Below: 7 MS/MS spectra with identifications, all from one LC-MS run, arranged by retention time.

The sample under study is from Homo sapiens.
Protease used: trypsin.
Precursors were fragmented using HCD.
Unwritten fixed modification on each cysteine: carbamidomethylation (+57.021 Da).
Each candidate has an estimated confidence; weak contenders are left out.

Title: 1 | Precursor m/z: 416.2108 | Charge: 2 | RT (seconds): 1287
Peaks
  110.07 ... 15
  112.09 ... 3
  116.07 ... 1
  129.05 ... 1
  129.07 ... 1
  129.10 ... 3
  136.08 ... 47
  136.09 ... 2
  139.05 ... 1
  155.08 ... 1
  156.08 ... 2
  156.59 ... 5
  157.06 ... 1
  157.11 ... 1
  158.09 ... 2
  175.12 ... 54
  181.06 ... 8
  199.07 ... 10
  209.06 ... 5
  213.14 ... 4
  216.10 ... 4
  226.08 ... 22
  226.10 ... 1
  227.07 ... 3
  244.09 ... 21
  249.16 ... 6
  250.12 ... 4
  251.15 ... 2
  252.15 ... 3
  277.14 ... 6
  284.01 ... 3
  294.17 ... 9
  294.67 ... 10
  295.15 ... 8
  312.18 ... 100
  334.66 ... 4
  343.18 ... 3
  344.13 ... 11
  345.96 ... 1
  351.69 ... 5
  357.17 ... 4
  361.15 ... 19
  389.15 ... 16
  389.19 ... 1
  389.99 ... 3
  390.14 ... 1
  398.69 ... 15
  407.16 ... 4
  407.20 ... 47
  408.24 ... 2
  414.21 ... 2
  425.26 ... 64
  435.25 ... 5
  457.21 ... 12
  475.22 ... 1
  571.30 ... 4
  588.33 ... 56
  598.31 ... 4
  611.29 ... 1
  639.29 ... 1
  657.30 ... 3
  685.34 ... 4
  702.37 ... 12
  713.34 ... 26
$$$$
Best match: ENYIHR
P(correct): 0.99
Modified residues: none
Monoisotopic mass: 830.4035 Da
Interpreted peaks:
  110.07 immonium H
  112.09 immonium R-NH3
  136.08 immonium Y
  157.11 y1-H2O
  158.09 y1-NH3
  175.12 y1
  216.10 a2
  226.08 b2-H2O
  227.07 b2-NH3
  244.09 b2
  251.15 IH internal
  294.17 y2-H2O
  294.67 y4²⁺
  295.15 y2-NH3
  312.18 y2
  343.18 y5-NH3²⁺
  351.69 y5²⁺
  389.15 b3-H2O
  407.16 b3
  407.20 parent-H2O²⁺
  408.24 y3-NH3
  414.21 YIH internal
  425.26 y3
  571.30 y4-NH3
  588.33 y4
  639.29 b5-H2O
  657.30 b5
  685.34 y5-NH3
  702.37 y5

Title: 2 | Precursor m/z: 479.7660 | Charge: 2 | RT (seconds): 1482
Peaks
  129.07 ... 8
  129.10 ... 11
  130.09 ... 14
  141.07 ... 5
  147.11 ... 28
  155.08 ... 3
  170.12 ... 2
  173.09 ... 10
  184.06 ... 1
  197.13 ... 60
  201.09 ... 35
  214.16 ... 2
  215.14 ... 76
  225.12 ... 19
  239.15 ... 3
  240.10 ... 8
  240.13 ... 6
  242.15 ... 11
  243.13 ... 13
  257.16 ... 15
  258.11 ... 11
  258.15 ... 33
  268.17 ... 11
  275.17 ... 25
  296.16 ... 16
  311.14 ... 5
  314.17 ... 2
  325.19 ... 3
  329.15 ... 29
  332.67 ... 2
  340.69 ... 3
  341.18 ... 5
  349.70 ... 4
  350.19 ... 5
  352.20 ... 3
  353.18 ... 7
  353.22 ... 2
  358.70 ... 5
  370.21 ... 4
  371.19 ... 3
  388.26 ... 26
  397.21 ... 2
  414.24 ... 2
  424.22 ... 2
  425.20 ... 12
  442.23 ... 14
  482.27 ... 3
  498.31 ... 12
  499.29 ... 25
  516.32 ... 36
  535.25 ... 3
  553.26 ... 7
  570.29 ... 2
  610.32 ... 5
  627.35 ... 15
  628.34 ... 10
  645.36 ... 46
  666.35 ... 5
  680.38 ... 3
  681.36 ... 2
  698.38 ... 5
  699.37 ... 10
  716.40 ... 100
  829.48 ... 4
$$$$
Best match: ELAQ(+0.98)QIQK
P(correct): 0.95
Modified residues: deamidation on Q4
Monoisotopic mass: 957.5131 Da
Interpreted peaks:
  129.10 y1-H2O
  130.09 y1-NH3
  147.11 y1
  173.09 AQ(+0.98)-CO internal
  201.09 AQ(+0.98) internal
  214.16 QI-CO internal
  215.14 a2
  225.12 b2-H2O
  242.15 QI internal
  243.13 b2
  257.16 y2-H2O
  258.11 Q(+0.98)Q internal
  258.15 y2-NH3
  275.17 y2
  296.16 b3-H2O
  314.17 b3
  329.15 AQ(+0.98)Q internal
  350.19 y6-NH3²⁺
  358.70 y6²⁺
  370.21 QIQ internal
  371.19 Q(+0.98)QI internal
  388.26 y3
  425.20 b4-H2O
  442.23 LAQ(+0.98)Q internal
  498.31 y4-H2O
  499.29 y4-NH3
  516.32 y4
  553.26 b5-H2O
  645.36 y5
  666.35 b6-H2O
  699.37 y6-NH3
  716.40 y6
  829.48 y7

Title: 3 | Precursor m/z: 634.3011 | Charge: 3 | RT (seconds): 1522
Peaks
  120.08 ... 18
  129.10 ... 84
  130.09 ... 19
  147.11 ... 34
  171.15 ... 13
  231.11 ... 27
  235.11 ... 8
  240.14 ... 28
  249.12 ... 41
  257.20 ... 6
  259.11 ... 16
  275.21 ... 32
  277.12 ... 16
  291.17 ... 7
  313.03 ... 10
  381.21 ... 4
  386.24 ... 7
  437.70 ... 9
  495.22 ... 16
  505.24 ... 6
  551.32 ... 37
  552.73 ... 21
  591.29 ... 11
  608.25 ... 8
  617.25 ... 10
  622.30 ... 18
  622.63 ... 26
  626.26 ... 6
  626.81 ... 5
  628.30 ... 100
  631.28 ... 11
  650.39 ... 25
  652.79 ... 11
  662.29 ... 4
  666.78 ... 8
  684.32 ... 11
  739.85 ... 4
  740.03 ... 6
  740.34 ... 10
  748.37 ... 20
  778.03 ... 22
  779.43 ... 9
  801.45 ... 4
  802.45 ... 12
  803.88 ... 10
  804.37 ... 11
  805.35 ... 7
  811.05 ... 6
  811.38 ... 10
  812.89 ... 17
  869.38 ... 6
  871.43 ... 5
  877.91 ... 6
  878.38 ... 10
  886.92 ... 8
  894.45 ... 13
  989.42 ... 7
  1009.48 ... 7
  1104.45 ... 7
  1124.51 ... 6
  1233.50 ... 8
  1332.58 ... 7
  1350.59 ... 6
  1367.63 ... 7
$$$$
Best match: EFEKDKDDDEVFEKK
P(correct): 0.99
Modified residues: none
Monoisotopic mass: 1899.8738 Da
Species: Homo sapiens
Interpreted peaks:
  120.08 immonium F
  129.10 y1-H2O
  130.09 y1-NH3
  147.11 y1
  249.12 a2
  257.20 y2-H2O
  259.11 b2-H2O
  275.21 y2
  277.12 b2
  381.21 y6-H2O²⁺
  386.24 y3-H2O
  437.70 b7-H2O²⁺
  495.22 b8-H2O²⁺
  505.24 y8²⁺
  551.32 y4
  552.73 b9-H2O²⁺
  591.29 y14³⁺
  617.25 b10-H2O²⁺
  626.26 b10²⁺
  626.81 y10²⁺
  628.30 parent-H2O³⁺
  631.28 b5-H2O
  650.39 y5
  666.78 b11-H2O²⁺
  684.32 y11²⁺
  739.85 y12-NH3²⁺
  748.37 y12²⁺
  779.43 y6
  803.88 y13-H2O²⁺
  804.37 y13-NH3²⁺
  812.89 y13²⁺
  869.38 b14-NH3²⁺
  877.91 b14²⁺
  894.45 y7
  989.42 b8-H2O
  1009.48 y8
  1104.45 b9-H2O
  1124.51 y9
  1233.50 b10-H2O
  1332.58 b11-H2O
  1350.59 b11
  1367.63 y11

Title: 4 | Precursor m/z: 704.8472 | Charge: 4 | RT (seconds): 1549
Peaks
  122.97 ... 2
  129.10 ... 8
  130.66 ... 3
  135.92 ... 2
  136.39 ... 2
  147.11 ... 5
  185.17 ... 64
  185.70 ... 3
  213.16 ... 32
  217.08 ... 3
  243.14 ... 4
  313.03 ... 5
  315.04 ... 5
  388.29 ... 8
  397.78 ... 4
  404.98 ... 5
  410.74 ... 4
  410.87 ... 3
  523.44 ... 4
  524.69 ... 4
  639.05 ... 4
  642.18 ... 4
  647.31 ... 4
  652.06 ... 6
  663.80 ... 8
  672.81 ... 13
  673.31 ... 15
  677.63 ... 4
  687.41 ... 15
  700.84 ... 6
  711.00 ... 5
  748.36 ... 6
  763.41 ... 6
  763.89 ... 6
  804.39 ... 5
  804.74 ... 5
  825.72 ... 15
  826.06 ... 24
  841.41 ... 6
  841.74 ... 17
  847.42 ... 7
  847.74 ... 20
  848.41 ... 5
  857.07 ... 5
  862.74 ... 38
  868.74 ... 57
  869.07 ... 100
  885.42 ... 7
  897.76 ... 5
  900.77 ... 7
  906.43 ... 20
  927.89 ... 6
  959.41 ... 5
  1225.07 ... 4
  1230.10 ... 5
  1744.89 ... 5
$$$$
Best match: VLESEQDKM(+15.99)SQGFHPERDPSDLKK
P(correct): 0.90
Modified residues: oxidation on M9
Monoisotopic mass: 2815.3447 Da
Species: Homo sapiens
Interpreted peaks:
  129.10 y1-H2O
  147.11 y1
  185.17 a2
  213.16 b2
  388.29 y3
  687.41 y6
  825.72 y21³⁺
  826.06 y21³⁺ 13C
  868.74 y22³⁺
  869.07 y22³⁺ 13C
  906.43 y23³⁺

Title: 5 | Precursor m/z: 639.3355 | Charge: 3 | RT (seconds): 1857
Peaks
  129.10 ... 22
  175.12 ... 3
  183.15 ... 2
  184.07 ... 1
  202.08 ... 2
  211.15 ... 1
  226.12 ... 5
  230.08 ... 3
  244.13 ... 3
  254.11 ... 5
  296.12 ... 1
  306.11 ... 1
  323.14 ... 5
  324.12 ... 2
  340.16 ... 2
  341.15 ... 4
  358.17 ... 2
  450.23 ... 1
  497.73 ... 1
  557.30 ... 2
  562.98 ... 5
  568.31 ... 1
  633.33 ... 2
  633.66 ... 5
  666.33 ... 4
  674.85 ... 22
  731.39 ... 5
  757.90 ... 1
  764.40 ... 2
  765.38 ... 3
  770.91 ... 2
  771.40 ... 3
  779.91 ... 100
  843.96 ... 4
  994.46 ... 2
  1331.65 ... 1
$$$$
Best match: NDKPLPSATARPNTFMR
P(correct): 0.90
Modified residues: none
Monoisotopic mass: 1914.9734 Da
Species: Homo sapiens
Interpreted peaks:
  175.12 y1
  183.15 PL-CO internal
  202.08 a2
  211.15 PL internal
  230.08 b2
  244.13 DK internal
  340.16 b3-H2O
  341.15 b3-NH3
  358.17 b3
  562.98 y15³⁺
  568.31 b5
  633.33 parent-H2O³⁺
  633.66 parent-NH3³⁺
  666.33 y12-NH3²⁺
  674.85 y12²⁺
  731.39 y13²⁺
  765.38 y6
  770.91 y14-H2O²⁺
  771.40 y14-NH3²⁺
  779.91 y14²⁺
  843.96 y15²⁺
  1331.65 y12-NH3

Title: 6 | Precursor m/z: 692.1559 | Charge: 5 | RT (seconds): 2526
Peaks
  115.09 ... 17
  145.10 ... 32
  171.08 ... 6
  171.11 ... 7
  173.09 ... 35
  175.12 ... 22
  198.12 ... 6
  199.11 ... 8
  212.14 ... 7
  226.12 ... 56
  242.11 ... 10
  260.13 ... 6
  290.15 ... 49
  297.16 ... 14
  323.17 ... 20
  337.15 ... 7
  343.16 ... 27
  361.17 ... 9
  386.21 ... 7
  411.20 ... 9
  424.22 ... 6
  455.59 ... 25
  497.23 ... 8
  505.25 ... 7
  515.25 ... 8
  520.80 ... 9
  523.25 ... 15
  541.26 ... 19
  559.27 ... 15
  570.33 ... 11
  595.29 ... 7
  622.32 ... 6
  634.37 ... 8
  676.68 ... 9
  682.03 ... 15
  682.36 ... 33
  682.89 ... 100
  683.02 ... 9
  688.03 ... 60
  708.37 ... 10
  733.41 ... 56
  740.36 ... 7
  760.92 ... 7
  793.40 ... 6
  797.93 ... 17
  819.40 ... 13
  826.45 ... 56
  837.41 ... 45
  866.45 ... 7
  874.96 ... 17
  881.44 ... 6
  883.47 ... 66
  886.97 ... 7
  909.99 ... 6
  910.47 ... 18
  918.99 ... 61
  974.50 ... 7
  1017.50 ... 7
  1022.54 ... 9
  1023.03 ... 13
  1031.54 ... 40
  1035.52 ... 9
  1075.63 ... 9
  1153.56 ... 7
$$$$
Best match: TASTPTPPQTGGGLEPQANGETPQVAVIVRPDDR
P(correct): 0.99
Modified residues: none
Monoisotopic mass: 3455.7281 Da
Species: Homo sapiens
Interpreted peaks:
  145.10 a2
  171.11 GL internal
  173.09 b2
  175.12 y1
  198.12 PQ-CO internal
  199.11 TP internal
  226.12 PQ internal
  242.11 b3-H2O
  260.13 b3
  290.15 y2
  297.16 PQA internal
  323.17 PPQ internal
  343.16 b4-H2O
  361.17 b4
  411.20 PQAN internal
  424.22 TPPQ internal
  455.59 y12³⁺
  520.80 y9²⁺
  541.26 b6-H2O
  559.27 b6
  570.33 y10²⁺
  622.32 PTPPQT internal
  634.37 y11²⁺
  682.89 y12²⁺
  688.03 y19³⁺
  733.41 y13²⁺
  797.93 y14²⁺
  826.45 y15²⁺
  874.96 y16-NH3²⁺
  881.44 b9
  883.47 y16²⁺
  909.99 y17-H2O²⁺
  910.47 y17-NH3²⁺
  918.99 y17²⁺
  974.50 y18-NH3²⁺
  1022.54 y19-H2O²⁺
  1023.03 y19-NH3²⁺
  1031.54 y19²⁺
  1153.56 b13

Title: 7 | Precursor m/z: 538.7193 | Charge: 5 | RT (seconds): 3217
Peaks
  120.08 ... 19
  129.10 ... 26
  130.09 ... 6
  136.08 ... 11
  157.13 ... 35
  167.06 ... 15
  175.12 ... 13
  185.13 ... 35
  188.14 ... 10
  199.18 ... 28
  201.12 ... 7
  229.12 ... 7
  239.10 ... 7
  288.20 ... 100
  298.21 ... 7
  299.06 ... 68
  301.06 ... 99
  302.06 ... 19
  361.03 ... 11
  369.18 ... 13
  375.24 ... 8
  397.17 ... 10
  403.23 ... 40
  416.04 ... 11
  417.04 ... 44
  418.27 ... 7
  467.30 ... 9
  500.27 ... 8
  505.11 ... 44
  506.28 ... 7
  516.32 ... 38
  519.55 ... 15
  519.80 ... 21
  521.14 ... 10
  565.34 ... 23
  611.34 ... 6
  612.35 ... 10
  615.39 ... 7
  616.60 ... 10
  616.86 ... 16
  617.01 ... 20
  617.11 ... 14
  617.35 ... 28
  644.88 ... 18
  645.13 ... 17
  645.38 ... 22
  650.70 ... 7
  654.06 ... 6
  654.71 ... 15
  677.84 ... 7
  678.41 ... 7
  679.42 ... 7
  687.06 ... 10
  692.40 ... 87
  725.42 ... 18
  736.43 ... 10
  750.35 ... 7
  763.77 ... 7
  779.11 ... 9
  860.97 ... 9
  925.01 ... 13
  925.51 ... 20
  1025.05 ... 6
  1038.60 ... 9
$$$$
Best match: IIKEKKTSSRIRFMLQDVLDLR
P(correct): 0.90
Modified residues: none
Monoisotopic mass: 2688.5473 Da
Species: Homo sapiens
Interpreted peaks:
  120.08 immonium F
  175.12 y1
  199.18 a2
  288.20 y2
  403.23 y3
  516.32 y4
  615.39 y5
  617.01 y15³⁺
  617.35 y15³⁺ 13C
  650.70 y16³⁺
  654.06 b16³⁺
  692.40 b17³⁺
  725.42 b18³⁺
  779.11 y19³⁺
  925.01 y15²⁺
  925.51 y15²⁺ 13C